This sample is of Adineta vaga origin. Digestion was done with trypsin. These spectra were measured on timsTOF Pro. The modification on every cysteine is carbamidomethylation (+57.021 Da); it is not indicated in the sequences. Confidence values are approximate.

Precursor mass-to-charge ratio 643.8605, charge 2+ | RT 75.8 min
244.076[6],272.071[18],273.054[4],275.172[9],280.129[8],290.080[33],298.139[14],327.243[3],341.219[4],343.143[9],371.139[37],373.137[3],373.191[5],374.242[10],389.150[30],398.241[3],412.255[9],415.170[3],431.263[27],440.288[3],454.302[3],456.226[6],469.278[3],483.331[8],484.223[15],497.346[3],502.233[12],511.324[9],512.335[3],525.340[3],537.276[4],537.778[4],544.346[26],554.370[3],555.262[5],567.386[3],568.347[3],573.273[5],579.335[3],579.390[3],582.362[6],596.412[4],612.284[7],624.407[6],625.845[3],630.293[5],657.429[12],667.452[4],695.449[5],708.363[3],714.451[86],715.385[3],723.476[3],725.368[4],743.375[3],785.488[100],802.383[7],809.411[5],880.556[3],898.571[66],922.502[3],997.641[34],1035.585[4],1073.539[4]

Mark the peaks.
b2-H2O 272.071; y3 275.172; b2 290.080; int. VLAG 341.219; b3-H2O 371.139; int. CVL 373.191; y4 374.242; b3 389.150; y5 431.263; b4-H2O 484.223; b4 502.233; y6 544.346; b5-H2O 555.262; b5 573.273; y12²⁺ 579.335; b6-H2O 612.284; b6 630.293; y7 657.429; y8 714.451; a7 715.385; b7-H2O 725.368; b7 743.375; y9 785.488; y10 898.571; y11 997.641

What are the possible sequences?
ECVLAGLLGVAGK
Estimated probability: 0.99
Other possibilities: none in contention

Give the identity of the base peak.
The signal at m/z 785.488 corresponds to y9, namely the last 9 residues (AGLLGVAGK), charge 1+.